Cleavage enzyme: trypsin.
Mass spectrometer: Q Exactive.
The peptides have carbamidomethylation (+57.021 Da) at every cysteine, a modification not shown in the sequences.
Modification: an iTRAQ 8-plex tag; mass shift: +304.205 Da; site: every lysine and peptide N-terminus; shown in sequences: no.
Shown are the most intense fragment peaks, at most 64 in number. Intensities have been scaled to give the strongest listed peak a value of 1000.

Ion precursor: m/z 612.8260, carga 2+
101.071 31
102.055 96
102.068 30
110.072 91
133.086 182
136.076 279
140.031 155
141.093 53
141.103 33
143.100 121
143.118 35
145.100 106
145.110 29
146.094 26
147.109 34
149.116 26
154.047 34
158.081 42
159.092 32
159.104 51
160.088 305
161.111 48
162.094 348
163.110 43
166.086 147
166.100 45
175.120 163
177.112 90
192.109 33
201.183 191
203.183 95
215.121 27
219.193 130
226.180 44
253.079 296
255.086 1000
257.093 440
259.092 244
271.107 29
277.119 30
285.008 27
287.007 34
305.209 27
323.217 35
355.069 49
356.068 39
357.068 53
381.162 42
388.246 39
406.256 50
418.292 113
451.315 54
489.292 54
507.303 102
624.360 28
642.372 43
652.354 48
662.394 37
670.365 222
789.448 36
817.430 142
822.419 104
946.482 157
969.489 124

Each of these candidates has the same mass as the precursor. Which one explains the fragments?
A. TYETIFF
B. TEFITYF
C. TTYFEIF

Candidate C.

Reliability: 99%
Interpreted peaks: 102.055 [immonium E], 136.076 [immonium Y], 166.086 [y1], 305.209 [whole tag], 406.256 [b1], 489.292 [b2-H2O], 507.303 [b2], 642.372 [a3], 652.354 [b3-H2O], 670.365 [b3], 817.430 [b4], 946.482 [b5]